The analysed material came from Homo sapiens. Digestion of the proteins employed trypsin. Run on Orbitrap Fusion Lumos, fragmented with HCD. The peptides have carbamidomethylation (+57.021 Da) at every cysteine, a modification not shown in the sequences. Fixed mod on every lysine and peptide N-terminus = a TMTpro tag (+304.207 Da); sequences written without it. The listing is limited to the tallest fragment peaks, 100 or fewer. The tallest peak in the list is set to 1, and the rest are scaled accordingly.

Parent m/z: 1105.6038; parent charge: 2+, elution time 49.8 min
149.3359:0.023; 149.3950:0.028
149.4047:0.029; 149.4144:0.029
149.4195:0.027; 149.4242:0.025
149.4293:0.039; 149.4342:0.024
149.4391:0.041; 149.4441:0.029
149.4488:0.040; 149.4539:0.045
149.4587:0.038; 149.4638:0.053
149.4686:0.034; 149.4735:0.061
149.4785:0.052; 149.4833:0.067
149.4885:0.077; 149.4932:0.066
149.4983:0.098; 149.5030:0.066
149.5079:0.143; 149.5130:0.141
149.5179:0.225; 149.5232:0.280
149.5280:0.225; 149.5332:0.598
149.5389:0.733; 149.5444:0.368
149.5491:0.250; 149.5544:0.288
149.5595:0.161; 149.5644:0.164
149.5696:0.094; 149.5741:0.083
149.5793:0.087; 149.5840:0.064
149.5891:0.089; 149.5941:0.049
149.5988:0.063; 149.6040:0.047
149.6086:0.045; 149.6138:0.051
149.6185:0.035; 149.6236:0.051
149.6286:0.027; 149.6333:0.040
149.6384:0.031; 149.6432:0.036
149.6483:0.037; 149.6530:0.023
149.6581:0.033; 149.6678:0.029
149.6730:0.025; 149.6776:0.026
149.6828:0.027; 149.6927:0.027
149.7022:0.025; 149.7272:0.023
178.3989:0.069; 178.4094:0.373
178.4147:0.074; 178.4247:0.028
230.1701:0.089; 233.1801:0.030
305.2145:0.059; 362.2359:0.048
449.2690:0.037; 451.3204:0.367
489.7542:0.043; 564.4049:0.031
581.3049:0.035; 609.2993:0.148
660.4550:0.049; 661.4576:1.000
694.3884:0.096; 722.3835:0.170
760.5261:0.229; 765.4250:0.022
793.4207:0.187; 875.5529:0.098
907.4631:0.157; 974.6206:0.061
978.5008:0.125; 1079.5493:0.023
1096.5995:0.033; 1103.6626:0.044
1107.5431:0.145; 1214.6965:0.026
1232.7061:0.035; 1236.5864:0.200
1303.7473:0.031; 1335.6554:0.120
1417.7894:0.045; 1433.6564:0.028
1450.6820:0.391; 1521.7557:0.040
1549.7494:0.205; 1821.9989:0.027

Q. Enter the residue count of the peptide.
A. It contains 15 residues.

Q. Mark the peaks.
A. y1 (451.3204); y2 (564.4049); y3 (661.4576); y4 (760.5261); y5 (875.5529); y6 (974.6206); y7 (1103.6626); y8 (1232.7061); y9 (1303.7473); y10 (1417.7894); b1 (362.2359); b2 (449.2690); b3 (609.2993); b4 (722.3835); b5 (793.4207); b6 (907.4631); b7 (978.5008); b8 (1107.5431); b9 (1236.5864); b10 (1335.6554); b11 (1450.6820); b12 (1549.7494); y8-H2O (1214.6965); b11-NH3 (1433.6564); a3 (581.3049); a4 (694.3884); a5 (765.4250); a8 (1079.5493); a12 (1521.7557); prec-H2O^2+ (1096.5995); tag ion (305.2145)

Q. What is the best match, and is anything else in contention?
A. GSCIANAEEVDVPIK - very high, 99%